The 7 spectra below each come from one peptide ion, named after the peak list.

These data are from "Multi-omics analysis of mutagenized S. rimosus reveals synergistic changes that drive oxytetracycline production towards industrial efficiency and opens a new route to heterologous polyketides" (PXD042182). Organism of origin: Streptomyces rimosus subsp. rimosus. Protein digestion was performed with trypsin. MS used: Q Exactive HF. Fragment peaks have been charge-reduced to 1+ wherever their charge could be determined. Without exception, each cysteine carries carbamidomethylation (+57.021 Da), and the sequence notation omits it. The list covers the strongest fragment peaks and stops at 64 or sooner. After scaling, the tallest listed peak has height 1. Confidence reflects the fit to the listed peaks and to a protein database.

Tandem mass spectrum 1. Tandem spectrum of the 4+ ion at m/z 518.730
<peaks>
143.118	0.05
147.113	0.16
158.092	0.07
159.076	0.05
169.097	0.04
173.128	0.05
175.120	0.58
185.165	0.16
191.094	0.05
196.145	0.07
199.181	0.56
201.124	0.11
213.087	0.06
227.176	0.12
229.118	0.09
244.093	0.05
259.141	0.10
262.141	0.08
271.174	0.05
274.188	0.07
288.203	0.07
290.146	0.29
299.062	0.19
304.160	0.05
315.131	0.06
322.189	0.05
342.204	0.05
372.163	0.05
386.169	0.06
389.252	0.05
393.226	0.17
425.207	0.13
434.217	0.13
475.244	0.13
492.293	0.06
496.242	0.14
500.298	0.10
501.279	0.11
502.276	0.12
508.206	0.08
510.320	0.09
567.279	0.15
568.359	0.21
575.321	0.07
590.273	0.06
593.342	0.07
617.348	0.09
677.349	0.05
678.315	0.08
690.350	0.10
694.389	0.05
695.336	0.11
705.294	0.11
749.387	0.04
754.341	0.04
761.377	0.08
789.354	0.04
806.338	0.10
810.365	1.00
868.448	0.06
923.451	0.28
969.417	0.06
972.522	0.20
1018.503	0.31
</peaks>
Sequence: IVTGDSHETYYTDDHYR
Chance of being right: 90%
Bonds covered: 6 of 16
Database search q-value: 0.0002
Neutral mass: 2070.891 Da
Peak annotations:
158.092  y1-NH3
175.120  y1
185.165  a2
475.244  y3
590.273  y4
705.294  y5
806.338  y6
969.417  y7

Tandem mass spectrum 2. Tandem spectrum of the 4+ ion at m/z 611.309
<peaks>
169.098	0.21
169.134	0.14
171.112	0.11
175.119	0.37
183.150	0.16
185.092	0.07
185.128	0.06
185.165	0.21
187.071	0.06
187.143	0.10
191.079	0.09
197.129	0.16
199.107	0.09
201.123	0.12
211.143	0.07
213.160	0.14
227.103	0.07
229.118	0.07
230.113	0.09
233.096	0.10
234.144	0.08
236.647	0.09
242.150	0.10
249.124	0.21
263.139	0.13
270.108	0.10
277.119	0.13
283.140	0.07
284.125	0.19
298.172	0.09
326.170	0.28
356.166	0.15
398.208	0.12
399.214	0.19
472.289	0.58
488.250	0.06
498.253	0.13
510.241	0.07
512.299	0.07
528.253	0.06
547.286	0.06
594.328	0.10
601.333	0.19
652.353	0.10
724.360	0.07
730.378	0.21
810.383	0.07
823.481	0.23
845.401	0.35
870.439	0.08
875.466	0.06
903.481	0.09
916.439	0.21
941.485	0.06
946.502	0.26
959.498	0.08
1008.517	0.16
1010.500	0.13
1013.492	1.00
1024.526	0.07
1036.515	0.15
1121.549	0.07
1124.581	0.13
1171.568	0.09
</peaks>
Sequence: EMLATLTGAAVAAAGTPADEEPISR
Chance of being right: 90%
Bonds covered: 9 of 24
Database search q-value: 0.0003
Neutral mass: 2441.207 Da
Peak annotations:
175.119  y1
230.113  int(TGA)
233.096  a2
236.647  y4²⁺
242.150  int(AAV)
284.125  int(PAD)
356.166  b3-H2O
472.289  y4
528.253  b5-H2O
601.333  y5
730.378  y6
845.401  y7
870.439  b9-H2O
916.439  y8
941.485  b10-H2O
959.498  b10
1013.492  y9
1171.568  y11

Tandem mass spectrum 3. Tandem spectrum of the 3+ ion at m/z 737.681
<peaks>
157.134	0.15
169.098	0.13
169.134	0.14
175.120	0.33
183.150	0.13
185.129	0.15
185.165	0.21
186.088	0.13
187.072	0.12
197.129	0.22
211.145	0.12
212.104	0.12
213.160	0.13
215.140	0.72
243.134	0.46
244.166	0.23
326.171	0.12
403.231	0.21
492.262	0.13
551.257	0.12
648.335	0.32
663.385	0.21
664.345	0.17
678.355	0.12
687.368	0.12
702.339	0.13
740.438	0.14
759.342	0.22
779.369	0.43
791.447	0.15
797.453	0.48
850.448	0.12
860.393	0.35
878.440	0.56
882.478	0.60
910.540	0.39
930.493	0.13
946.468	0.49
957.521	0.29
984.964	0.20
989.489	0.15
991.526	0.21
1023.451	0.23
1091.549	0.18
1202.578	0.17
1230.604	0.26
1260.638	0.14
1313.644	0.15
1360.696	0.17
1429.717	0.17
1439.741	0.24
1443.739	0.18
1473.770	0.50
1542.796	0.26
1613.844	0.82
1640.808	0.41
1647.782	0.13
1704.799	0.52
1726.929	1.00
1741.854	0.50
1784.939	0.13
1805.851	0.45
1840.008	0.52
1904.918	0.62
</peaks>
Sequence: ELYTGGERPFDPEDLVM(ox)AR
Chance of being right: 90%
Bonds covered: 7 of 18
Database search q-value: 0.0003
Neutral mass: 2210.021 Da
Peak annotations:
175.120  y1
215.140  a2
243.134  b2
492.262  y4
860.393  b15²⁺
946.468  y8
984.964  y17²⁺
1640.808  y15-CH4SO
1647.782  y14
1704.799  y15
1741.854  y16-CH4SO
1805.851  y16
1904.918  y17-CH4SO

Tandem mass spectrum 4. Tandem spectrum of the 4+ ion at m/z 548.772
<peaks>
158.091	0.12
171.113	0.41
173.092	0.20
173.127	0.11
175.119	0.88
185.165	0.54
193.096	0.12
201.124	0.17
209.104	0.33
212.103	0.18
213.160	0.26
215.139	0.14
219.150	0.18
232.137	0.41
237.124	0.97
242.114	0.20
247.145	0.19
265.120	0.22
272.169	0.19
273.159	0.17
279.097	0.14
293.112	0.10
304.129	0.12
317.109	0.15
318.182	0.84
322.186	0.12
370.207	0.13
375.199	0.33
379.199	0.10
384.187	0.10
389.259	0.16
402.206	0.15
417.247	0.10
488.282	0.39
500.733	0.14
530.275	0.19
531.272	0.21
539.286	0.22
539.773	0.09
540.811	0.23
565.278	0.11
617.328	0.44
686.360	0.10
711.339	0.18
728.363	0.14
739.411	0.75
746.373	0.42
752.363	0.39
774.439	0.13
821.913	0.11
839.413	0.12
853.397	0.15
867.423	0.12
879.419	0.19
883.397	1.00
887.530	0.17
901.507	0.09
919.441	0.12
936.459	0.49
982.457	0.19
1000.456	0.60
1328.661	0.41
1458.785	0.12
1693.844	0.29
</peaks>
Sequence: GITYDSGGISLKPAGHNETM(ox)K
Chance of being right: 90%
Bonds covered: 5 of 20
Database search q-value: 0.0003
Neutral mass: 2191.059 Da
Peak annotations:
171.113  b2
500.733  y9²⁺
711.339  y6-CH4SO
821.913  y16²⁺
879.419  y17²⁺
936.459  y9-CH4SO
982.457  y9-H2O
1000.456  y9
1328.661  y12
1693.844  y17-CH4SO

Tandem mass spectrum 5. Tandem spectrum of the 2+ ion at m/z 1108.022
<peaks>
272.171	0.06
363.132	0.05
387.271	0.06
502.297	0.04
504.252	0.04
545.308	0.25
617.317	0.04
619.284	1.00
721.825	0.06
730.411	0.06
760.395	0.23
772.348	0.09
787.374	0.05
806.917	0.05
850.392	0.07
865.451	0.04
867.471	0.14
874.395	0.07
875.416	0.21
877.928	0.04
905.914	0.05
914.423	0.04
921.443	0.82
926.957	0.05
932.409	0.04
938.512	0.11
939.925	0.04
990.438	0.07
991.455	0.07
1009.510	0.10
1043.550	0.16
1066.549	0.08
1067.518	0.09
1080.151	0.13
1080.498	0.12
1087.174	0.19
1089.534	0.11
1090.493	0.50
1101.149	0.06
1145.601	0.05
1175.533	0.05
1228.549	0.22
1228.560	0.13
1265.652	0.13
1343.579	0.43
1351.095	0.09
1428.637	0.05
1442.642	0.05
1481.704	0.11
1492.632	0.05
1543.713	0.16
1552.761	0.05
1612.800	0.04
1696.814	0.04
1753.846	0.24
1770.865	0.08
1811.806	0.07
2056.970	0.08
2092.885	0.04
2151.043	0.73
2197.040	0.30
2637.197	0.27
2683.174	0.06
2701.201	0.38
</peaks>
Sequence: ASGM(ox)VGGSASEAQQAHLDDLVR
Chance of being right: 90%
Bonds covered: 13 of 21
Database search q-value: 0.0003
Neutral mass: 2214.029 Da
Peak annotations:
363.132  b4
387.271  y3
502.297  y4
617.317  y5
730.411  y6
867.471  y7
926.957  y18²⁺
938.512  y8
991.455  y19-H2O²⁺
1066.549  y9
1265.652  y11
1552.761  y14
1696.814  y16
1753.846  y17
2056.970  y20

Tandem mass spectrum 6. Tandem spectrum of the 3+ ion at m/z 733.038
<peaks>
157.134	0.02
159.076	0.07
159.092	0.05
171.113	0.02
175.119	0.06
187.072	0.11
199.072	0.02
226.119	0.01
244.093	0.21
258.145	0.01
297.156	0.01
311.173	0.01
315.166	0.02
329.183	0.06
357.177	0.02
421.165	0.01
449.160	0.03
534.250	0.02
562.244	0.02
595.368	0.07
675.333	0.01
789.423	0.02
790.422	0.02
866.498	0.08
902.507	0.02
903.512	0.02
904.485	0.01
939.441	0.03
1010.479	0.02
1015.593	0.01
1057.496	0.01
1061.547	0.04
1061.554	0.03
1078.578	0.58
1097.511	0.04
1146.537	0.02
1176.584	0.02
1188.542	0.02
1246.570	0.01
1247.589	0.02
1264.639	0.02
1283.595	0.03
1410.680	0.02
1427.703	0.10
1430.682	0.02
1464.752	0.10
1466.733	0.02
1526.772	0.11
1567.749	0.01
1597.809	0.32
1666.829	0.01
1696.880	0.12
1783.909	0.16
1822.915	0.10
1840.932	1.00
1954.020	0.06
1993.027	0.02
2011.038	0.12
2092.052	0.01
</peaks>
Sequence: DAGIGSVAVYADPDRDALHVR
Chance of being right: 99%
Bonds covered: 13 of 20
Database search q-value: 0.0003
Neutral mass: 2196.092 Da
Peak annotations:
159.076  a2
171.113  int(GI)
175.119  y1
187.072  b2
244.093  b3
258.145  int(IGS)
315.166  int(GIGS)
329.183  a4
357.177  b4
595.368  y5
866.498  y7
1061.547  y9-NH3
1078.578  y9
1176.584  y10-NH3
1264.639  y11
1410.680  y12-NH3
1427.703  y12
1526.772  y13
1597.809  y14
1696.880  y15
1783.909  y16
1822.915  y17-H2O
1840.932  y17
1954.020  y18
1993.027  y19-H2O
2011.038  y19

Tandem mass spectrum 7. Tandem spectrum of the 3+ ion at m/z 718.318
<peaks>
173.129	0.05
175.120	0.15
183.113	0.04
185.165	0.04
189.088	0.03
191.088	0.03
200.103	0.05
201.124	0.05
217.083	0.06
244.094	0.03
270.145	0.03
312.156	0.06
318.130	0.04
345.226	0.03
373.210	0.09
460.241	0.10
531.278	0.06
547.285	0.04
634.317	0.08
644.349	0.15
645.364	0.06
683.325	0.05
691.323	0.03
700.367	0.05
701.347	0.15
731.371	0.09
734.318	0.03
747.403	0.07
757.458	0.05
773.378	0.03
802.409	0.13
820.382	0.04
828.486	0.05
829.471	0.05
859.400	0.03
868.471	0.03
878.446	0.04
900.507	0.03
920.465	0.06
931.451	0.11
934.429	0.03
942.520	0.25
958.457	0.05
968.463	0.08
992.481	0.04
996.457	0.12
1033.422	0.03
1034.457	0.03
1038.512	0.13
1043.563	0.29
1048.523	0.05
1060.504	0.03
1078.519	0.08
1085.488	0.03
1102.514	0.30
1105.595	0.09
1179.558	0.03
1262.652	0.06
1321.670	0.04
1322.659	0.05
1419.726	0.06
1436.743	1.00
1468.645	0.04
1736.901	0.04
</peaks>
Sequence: QDGTGNISYDPANHDFM(ox)VR
Chance of being right: 90%
Bonds covered: 7 of 18
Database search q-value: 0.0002
Neutral mass: 2151.932 Da
Peak annotations:
175.120  y1
244.094  b2
683.325  y5
734.318  y12²⁺
820.382  y6
934.429  y7
1033.422  b10-H2O
1038.512  y9-CH4SO
1085.488  y9-NH3
1102.514  y9